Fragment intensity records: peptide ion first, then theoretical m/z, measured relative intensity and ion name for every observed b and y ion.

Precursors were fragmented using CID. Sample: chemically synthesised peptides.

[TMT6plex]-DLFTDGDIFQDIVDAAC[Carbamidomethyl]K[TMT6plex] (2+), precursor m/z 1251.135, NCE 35
376.276|5 = y1
458.281|9 = b2
536.306|17 = y2
605.350|13 = b3
607.344|13 = y3
678.381|68 = y4
706.397|9 = b4
793.408|25 = y5
821.424|100 = b5
878.446|5 = b6
892.476|19 = y6
993.473|63 = b7
1005.560|39 = y7
1022.498|3 = y16(2+)
1079.040|2 = y17(2+)
1106.557|23 = b8
1120.587|18 = y8
1253.625|3 = b9
1381.684|13 = b10
1395.714|25 = y10
1496.711|36 = b11
1508.798|40 = y11
1609.795|13 = b12
1623.825|4 = y12
1680.846|84 = y13
1708.863|15 = b13
1795.873|11 = y14
1823.890|40 = b14
1894.927|7 = b15
1896.921|9 = y15
1965.964|7 = b16

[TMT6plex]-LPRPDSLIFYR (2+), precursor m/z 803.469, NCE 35
338.182|5 = y2
343.254|66 = b1
404.748|18 = b5(2+)
440.307|3 = b2
448.264|5 = b6(2+)
457.243|5 = y7(2+)
485.251|13 = y3
504.806|16 = b7(2+)
505.769|3 = y8(2+)
561.348|32 = b8(2+)
596.408|37 = b3
598.335|11 = y4
632.346|63 = y10(2+)
634.882|39 = b9(2+)
693.461|13 = b4
711.419|21 = y5
716.414|58 = b10(2+)
798.451|53 = y6
808.488|100 = b5
895.520|11 = b6
913.478|5 = y7
1008.604|13 = b7
1010.531|53 = y8
1121.688|34 = b8
1263.684|13 = y10
1268.756|26 = b9
1431.820|47 = b10

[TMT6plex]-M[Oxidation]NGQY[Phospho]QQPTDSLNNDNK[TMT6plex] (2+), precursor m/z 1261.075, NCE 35
376.276|2 = y1
377.206|1 = b1
490.319|36 = y2
491.249|7 = b2
548.270|1 = b3
605.346|4 = y3
676.329|3 = b4
719.389|6 = y4
833.431|11 = y5
919.358|5 = b5
946.516|6 = y6
1015.955|11 = y15(2+)
1033.548|100 = y7
1047.417|9 = b6
1148.574|11 = y8
1175.475|39 = b7
1346.675|61 = y10
1373.576|2 = b9
1474.734|5 = y11
1488.603|48 = b10
1602.792|3 = y12
1688.719|2 = b12
1802.762|3 = b13
1845.822|3 = y13
1916.805|3 = b14

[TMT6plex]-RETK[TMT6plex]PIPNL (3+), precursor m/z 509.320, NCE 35
246.145|5 = y2
343.198|35 = y3
386.271|25 = b1
456.282|10 = y4
487.313|38 = b4(2+)
535.840|5 = b5(2+)
570.845|10 = y8(2+)
592.382|100 = b6(2+)
697.930|38 = b8(2+)

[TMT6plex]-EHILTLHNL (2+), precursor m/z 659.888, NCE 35
246.145|1 = y2
359.213|5 = b1
361.724|1 = b4(2+)
383.204|12 = y3
412.255|5 = y7(2+)
468.789|2 = b6(2+)
496.288|8 = y4
537.319|38 = b7(2+)
594.340|100 = b8(2+)
597.336|6 = y5
609.356|10 = b3
710.420|3 = y6
722.440|14 = b4
823.504|14 = y7
936.572|29 = b6
960.562|2 = y8
1073.630|3 = b7

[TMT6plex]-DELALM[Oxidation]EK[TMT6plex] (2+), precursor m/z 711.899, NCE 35
345.197|81 = b1
376.276|67 = y1
418.741|1 = y5(2+)
474.240|100 = b2
475.283|15 = y6(2+)
505.318|41 = y2
587.324|88 = b3
652.354|39 = y3
658.361|99 = b4
765.438|35 = y4
771.445|83 = b5
836.475|51 = y5
918.480|22 = b6
949.559|42 = y6
1047.523|36 = b7
1078.602|40 = y7

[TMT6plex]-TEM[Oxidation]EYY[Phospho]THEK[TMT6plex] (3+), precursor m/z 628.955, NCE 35
321.692|22 = y3(2+)
331.218|4 = b1
372.216|16 = y4(2+)
376.276|46 = y1
460.260|10 = b2
493.731|11 = y5(2+)
505.318|63 = y2
575.263|100 = y6(2+)
639.784|1 = y7(2+)
642.377|23 = y3
690.773|10 = b8(2+)
713.302|10 = y8(2+)
736.339|23 = b4
743.425|16 = y4
755.294|25 = b9(2+)
777.823|2 = y9(2+)
899.402|17 = b5
986.455|6 = y5
1142.432|5 = b6
1243.479|5 = b7

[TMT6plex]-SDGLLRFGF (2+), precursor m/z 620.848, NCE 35
223.108|3 = y2
317.202|6 = b1
370.176|3 = y3
432.229|80 = b2
436.264|36 = b6(2+)
489.251|5 = b3
509.798|9 = b7(2+)
526.277|5 = y4
538.309|14 = b8(2+)
602.335|26 = b4
639.361|4 = y5
715.419|17 = b5
752.445|2 = y6
809.467|100 = y7
924.494|7 = y8

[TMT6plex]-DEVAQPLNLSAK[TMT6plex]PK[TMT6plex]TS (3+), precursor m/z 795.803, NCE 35
345.197|15 = b1
474.240|20 = b2
509.837|9 = y5(2+)
545.355|12 = y6(2+)
564.355|3 = y3
573.308|21 = b3
588.871|17 = y7(2+)
644.345|24 = b4
645.413|18 = y8(2+)
661.408|91 = y4
702.435|13 = y9(2+)
758.977|6 = y10(2+)
772.404|75 = b5
807.503|27 = y11(2+)
863.001|100 = b12(2+)
869.457|3 = b6
871.532|10 = y12(2+)
907.051|14 = y13(2+)
911.527|1 = b13(2+)
956.585|22 = y14(2+)
982.541|7 = b7
1018.666|18 = y5
1021.107|11 = y15(2+)
1089.703|13 = y6
1096.584|9 = b8
1176.735|17 = y7
1209.668|5 = b9
1289.819|4 = y8
1296.700|3 = b10
1367.737|3 = b11
1403.862|5 = y9
1516.946|1 = y10
1613.999|4 = y11
1724.995|1 = b12

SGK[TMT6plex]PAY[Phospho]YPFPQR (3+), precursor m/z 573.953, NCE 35
175.119|3 = y1
251.663|2 = b3(2+)
274.153|2 = y4(2+)
300.189|2 = b4(2+)
303.178|1 = y2
322.679|2 = y5(2+)
335.708|10 = b5(2+)
400.230|18 = y3
404.211|6 = y6(2+)
457.223|38 = b6(2+)
502.319|47 = b3
525.726|15 = y7(2+)
538.754|58 = b7(2+)
547.299|18 = y4
587.281|7 = b8(2+)
599.371|1 = b4
609.771|100 = y9(2+)
644.352|33 = y5
660.815|12 = b9(2+)
670.409|2 = b5
709.341|2 = b10(2+)
773.371|11 = b11(2+)
807.415|7 = y6
816.910|1 = y11(2+)
913.438|3 = b6
1050.444|6 = y7
1076.502|3 = b7

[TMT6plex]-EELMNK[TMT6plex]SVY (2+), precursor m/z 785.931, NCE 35
359.213|12 = b1
488.255|25 = b2
601.339|19 = b3
602.344|34 = b6(2+)
645.860|100 = b7(2+)
695.394|80 = b8(2+)
725.440|10 = y4
732.380|14 = b4
839.482|16 = y5
846.423|8 = b5
970.523|19 = y6
1083.607|22 = y7
1212.650|15 = y8

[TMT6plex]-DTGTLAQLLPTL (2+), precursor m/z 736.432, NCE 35
233.150|2 = y2
330.202|46 = y3
443.286|7 = y4
556.370|5 = y5
604.314|2 = b4
684.429|27 = y6
717.398|12 = b5
788.435|5 = b6
868.550|1 = y8
916.494|8 = b7
1029.578|13 = b8
1142.662|100 = b9